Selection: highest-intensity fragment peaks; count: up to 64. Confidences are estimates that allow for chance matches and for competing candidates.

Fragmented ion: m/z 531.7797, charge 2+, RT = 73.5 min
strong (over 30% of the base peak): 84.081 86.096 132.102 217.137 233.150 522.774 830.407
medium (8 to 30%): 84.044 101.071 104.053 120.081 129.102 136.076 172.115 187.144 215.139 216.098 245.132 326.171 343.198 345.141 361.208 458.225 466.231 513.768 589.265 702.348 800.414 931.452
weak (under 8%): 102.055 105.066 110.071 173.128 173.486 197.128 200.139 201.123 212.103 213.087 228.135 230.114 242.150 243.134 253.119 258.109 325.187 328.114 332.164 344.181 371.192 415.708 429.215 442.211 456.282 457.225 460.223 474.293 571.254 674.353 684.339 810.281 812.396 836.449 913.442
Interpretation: MLSQEIQTL, 99%
PTMs: none | Formula: C45H79N11O16S | Monoisotopic mass: 1061.5427 Da | Error: +2.0 ppm | Intensity explained: 76% | From protein: Fasciculation and elongation protein zeta-2 (FEZ2, Q9UHY8) | Location: 193-201 | Taxon: Homo sapiens | Residues the ladder does not order: M1-L2
Annotation: 84.044 imm E-18, 86.096 imm L/I, 101.071 imm Q, 102.055 imm E, 104.053 imm M, 132.102 y1, 173.128 LS-28 internal, 201.123 LS internal, 212.103 QT-18 internal, 215.139 y2-18, 216.098 SQ internal, 217.137 a2, 230.114 QT internal, 233.150 y2, 242.150 IQ internal, 243.134 EI internal, 245.132 b2, 258.109 QE internal, 332.164 b3, 343.198 y3-18, 344.181 y3-17, 345.141 SQE internal, 361.208 y3, 371.192 QEI internal, 442.211 b4-18, 456.282 y4-18, 458.225 LSQE internal, 460.223 b4, 474.293 y4, 522.774 precursor-18(2+), 571.254 b5-18, 589.265 b5, 674.353 a6, 684.339 b6-18, 702.348 b6, 800.414 y7-18, 812.396 b7-18, 830.407 b7, 913.442 b8-18, 931.452 b8

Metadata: The sample was sourced from Homo sapiens. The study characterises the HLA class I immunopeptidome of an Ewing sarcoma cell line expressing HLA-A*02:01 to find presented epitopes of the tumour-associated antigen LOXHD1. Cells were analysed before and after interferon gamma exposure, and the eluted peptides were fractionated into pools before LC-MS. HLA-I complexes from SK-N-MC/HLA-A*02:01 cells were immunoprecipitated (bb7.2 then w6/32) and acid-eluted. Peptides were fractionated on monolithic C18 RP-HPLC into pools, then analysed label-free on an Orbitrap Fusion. Sample conditions: run type: fraction series; strain: SK-N-MC expressing HLA-A*02:01; material: cells; health: Ewing sarcoma; treatment: interferon gamma; dose: 100 IU/mL; time: 24 h; extract: HLA class I peptides (bb7.2 immunoprecipitation); fraction: 10. Undigested sample; no protease applied. Instrument: Orbitrap Fusion; fragmentation: HCD.